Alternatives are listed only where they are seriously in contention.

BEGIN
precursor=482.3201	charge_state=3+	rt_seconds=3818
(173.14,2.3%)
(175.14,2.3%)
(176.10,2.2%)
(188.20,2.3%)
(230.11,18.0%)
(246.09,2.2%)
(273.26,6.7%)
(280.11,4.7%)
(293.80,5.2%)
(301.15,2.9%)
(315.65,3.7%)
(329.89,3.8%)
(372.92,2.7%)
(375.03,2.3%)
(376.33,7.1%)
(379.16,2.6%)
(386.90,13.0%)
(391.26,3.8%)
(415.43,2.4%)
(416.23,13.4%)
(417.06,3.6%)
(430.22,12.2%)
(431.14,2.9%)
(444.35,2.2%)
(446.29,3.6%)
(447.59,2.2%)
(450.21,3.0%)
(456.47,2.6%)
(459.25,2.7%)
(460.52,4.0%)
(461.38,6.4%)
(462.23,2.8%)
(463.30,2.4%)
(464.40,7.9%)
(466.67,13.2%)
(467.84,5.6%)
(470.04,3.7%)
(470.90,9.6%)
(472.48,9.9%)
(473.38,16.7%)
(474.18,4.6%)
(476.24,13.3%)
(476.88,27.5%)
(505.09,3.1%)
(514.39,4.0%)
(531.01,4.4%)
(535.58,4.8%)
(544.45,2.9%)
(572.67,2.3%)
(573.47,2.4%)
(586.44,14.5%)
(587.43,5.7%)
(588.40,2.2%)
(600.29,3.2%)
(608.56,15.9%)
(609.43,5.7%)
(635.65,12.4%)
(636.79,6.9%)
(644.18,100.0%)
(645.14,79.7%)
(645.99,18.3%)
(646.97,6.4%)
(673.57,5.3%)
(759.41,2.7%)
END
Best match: (+229.16)-K(+229.16)ANSPLK(+229.16) - 0.65
Neutral mass: 1443.938 Da
Labelled peaks: 376.33 y1+, 586.44 y3+, 673.57 y4+, 386.90 b3++, 472.48 y2-NH3+, 430.22 b4++ or y6++

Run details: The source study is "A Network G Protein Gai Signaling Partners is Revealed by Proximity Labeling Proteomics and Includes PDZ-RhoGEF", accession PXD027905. Derived from Homo sapiens. The peptides come from proteins digested with trypsin. The mass spectrometer used was Orbitrap Fusion, with CID as the fragmentation method. Fragment tolerance: 0.5 m/z.